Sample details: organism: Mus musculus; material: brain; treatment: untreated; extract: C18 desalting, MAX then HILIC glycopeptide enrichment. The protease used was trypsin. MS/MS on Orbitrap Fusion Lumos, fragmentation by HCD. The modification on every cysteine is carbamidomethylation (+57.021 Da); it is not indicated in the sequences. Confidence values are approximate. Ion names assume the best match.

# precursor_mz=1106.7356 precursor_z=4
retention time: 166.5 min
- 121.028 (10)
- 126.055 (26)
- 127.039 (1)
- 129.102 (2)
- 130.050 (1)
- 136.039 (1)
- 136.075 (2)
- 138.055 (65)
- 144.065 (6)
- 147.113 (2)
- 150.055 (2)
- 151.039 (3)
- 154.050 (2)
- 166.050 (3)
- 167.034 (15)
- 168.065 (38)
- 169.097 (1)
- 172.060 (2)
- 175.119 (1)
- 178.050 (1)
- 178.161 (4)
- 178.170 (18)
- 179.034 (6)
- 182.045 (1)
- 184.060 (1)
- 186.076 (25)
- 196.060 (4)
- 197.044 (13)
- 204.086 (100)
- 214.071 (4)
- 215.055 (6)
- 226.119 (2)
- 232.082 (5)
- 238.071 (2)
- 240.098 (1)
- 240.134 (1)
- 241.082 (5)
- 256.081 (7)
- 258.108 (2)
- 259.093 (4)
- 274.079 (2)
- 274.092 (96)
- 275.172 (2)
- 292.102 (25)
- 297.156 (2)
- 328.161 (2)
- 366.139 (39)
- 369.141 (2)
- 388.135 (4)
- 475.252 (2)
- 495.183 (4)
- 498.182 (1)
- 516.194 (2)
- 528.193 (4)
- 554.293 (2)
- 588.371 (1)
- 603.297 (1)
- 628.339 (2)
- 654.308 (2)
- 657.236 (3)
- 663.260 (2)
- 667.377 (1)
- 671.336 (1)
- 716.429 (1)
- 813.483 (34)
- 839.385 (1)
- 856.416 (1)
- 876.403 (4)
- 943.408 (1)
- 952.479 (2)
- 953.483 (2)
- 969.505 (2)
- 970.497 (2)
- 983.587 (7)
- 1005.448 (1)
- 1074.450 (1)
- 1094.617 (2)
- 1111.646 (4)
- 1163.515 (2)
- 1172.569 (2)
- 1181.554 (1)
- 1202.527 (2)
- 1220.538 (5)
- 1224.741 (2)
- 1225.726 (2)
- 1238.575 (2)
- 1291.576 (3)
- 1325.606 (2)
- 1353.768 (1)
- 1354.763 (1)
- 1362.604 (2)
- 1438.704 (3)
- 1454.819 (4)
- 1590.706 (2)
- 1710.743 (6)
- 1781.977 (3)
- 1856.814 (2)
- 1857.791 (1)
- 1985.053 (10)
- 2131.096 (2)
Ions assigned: 147.11 [y1 +K], 588.37 [y6], 716.43 [y8 +GA], 813.48 [y9 +P], 983.59 [y11 +GI], 1111.65 [y12 +Q], 1224.74 [y13 +I], 1353.77 [y14 +E], 1454.82 [y15 +T], 328.16 [b3 +NNV], 671.34 [b6 +TEI], 856.42 [b8 +QG], 969.51 [b9 +I], 129.10 [y1-H2O], 1094.62 [y12-NH3], 654.31 [b6-NH3], 839.39 [b8-NH3], 952.48 [b9-NH3], 138.06 [HexNAc fragment oxonium], 144.07 [HexNAc fragment oxonium], 168.07 [HexNAc-2H2O oxonium], 186.08 [HexNAc-H2O oxonium], 204.09 [HexNAc oxonium], 274.09 [NeuAc-H2O oxonium], 292.10 [NeuAc oxonium], 366.14 [HexHexNAc oxonium], 528.19 [Hex2HexNAc oxonium], 657.24 [HexHexNAcNeuAc oxonium], 1781.98 [Y0], 1985.05 [Y1], 2131.10 [Y1+Fuc], 226.12 [int PGA], 297.16 [int PGAA], 953.48 [b9-NH3 iso1], 1354.76 [y14 iso1]
Candidate sequences:
  NN[+2641.9258]VTEIQGIPGAASGLIK (90%)
Mods: an N-glycan of composition HexNAc4Hex5Fuc1NeuAc3 on N2 | Calculated mass: 4422.8941 Da | Intensity explained: 68% | Bond coverage: 10 of 17 | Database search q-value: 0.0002